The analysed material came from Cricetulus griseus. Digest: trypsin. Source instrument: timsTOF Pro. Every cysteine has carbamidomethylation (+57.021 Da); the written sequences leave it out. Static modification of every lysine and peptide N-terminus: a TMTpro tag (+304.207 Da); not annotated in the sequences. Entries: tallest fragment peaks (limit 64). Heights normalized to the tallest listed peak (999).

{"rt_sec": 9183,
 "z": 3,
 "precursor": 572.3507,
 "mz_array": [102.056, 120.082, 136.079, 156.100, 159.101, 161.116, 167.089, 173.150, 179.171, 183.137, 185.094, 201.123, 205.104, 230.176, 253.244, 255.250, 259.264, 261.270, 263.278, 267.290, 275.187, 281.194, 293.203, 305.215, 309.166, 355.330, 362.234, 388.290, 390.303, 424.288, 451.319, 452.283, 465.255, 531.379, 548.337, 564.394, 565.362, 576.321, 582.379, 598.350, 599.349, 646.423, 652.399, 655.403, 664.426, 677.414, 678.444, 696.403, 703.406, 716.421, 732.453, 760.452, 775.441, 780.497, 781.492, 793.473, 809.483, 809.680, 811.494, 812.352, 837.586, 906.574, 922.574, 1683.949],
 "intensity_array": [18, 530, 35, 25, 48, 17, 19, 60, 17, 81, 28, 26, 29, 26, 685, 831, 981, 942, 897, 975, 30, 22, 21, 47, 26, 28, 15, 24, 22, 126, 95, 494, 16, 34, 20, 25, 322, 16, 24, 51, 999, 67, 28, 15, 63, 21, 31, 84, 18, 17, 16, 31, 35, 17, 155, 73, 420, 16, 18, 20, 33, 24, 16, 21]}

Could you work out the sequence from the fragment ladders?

Since the precursor at m/z 572.3507 has charge 3+, its neutral mass is 1714.030 Da.

Start at 19.018 (water plus a proton) and follow the y series from the C-terminus:
y1 451.319: +432.301 = K(+304.21)
y2 565.362: +114.043 = N
y3 664.426: +99.064 = V
y4 793.473: +129.047 = E
MH+ exceeds the last y ion by 921.56, corresponding to an unassigned stretch

b ladder (N-terminus first), start = proton (1.007):
b1 452.283: +451.276 = F with the terminal +304.21
b2 599.349: +147.066 = F
b3 696.403: +97.054 = P
b4 809.483: +113.080 = L/I
b5 922.574: +113.091 = L/I

The matching peptide is FFPLIEVNK; 1714.031 Da is its calculated mass. The steps do not tell L from I, so the letters chosen there are not shown by the ladders.

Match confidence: 99%
Peak annotations: 102.056 (immonium E), 120.082 (immonium F), 305.215 (whole tag), 424.288 (a1), 451.319 (y1), 452.283 (b1), 548.337 (y2-17), 565.362 (y2), 599.349 (b2), 646.423 (y3-18), 664.426 (y3), 696.403 (b3), 781.492 (a4), 793.473 (y4), 809.483 (b4), 922.574 (b5)